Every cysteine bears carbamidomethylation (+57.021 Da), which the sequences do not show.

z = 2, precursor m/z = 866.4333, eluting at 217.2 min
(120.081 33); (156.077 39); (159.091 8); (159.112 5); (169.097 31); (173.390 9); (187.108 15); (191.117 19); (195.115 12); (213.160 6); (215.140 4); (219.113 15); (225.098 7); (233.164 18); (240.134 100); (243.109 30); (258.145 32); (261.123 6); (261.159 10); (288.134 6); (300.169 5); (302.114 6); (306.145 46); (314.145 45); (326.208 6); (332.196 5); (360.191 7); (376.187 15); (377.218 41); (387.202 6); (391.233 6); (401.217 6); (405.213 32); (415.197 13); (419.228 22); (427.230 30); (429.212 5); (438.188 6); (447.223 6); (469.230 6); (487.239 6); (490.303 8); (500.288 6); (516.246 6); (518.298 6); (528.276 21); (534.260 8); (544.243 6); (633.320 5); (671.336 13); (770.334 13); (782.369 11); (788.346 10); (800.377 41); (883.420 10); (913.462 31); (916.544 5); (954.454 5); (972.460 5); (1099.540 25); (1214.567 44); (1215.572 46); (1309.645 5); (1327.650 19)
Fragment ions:
m/z 156.077: y(1) +H
m/z 243.109: y(2) +S
m/z 314.145: y(3) +A
m/z 427.230: y(4) +I
m/z 528.276: y(5) +T
m/z 671.336: y(6) +E[+14.0157]
m/z 800.377: y(7) +E
m/z 913.462: y(8) +I
m/z 1099.540: y(9) +W
m/z 1214.567: y(10) +D
m/z 1327.650: y(11) +I
m/z 187.108: b(2) +VS
m/z 258.145: b(3) +A
m/z 405.213: b(4) +F
m/z 518.298: b(5) +I
m/z 633.320: b(6) +D
m/z 225.098: y(2)-H2O
m/z 782.369: y(7)-H2O
m/z 1309.645: y(11)-H2O
m/z 169.097: b(2)-H2O
m/z 240.134: b(3)-H2O
m/z 387.202: b(4)-H2O
m/z 500.288: b(5)-H2O
m/z 159.112: a(2)
m/z 377.218: a(4)
m/z 490.303: a(5)
m/z 191.117: int(AF-CO)
m/z 215.140: int(TI)
m/z 219.113: int(AF)
m/z 233.164: int(FI-CO)
m/z 261.159: int(FI)
m/z 288.134: int(SAF-H2O)
m/z 300.169: int(WI)
m/z 302.114: int(DW)
m/z 306.145: int(SAF)
m/z 332.196: int(AFI)
m/z 376.187: int(FID)
m/z 415.197: int(IDW)
m/z 419.228: int(SAFI)
m/z 429.212: int(WIE)
m/z 447.223: int(AFID)
m/z 487.239: int(IEE[+14.0157]T)
m/z 544.243: int(DWIE)
m/z 120.081: Imm-F
m/z 159.091: Imm-W
m/z 1215.572: y(10) 13C
Peptide matches:
1. VSAFIDWIEE[+14.0157]TIASH	probable
Molecular formula: C80H118N18O25 | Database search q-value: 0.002 | Precursor neutral mass: 1730.852 Da | Order taken from the database: V1-S2

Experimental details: Recorded for this sample: organism: human gut microbiota; material: fecal microbes (stool). The protease here was trypsin. Mass spectrometer: Orbitrap Fusion. Fragmentation method: HCD.